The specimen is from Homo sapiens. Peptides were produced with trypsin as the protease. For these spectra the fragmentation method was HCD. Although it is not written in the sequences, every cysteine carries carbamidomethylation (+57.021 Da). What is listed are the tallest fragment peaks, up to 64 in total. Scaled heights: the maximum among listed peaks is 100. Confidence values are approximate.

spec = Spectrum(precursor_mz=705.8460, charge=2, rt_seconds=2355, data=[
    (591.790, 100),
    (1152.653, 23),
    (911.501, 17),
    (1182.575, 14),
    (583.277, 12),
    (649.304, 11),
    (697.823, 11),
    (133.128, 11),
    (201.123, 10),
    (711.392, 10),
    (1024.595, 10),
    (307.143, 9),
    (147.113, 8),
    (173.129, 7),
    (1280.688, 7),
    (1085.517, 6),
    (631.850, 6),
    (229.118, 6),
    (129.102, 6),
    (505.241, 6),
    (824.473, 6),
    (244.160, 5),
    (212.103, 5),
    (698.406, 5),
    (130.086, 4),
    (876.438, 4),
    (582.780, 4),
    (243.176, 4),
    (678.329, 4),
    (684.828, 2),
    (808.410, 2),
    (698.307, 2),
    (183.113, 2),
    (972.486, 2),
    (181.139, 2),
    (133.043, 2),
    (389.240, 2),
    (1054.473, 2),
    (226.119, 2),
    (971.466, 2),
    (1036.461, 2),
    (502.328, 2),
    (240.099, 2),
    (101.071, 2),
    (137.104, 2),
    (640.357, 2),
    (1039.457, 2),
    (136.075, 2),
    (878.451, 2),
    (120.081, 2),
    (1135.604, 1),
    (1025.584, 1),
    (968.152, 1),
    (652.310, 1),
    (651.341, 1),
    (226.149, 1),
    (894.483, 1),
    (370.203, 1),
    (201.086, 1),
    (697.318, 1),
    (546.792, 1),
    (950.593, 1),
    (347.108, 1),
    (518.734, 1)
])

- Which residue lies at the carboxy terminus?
  K = lysine.

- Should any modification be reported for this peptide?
  No reportable modification.

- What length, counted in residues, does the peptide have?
  Residue count: 11.

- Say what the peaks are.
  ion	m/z
y9++	591.790
y9	1182.575
y9-NH3++	583.277
y10++	649.304
a2	201.123
y2	307.143
y1	147.113
y8	1085.517
b2	229.118
y1-H2O	129.102
y4	505.241
PN internal	212.103
y1-NH3	130.086
y9-H2O++	582.780
y6	808.410
imm C(cam)	133.043
y7	971.466
imm Y	136.075
imm F	120.081
y5	652.310

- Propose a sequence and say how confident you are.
  IDPNYRFPTCK
Conf.: confident
Alternatives: none in contention

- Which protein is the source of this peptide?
  Triacylglycerol hydrolase DDHD2 (DDHD2, O94830), residues 521 to 531.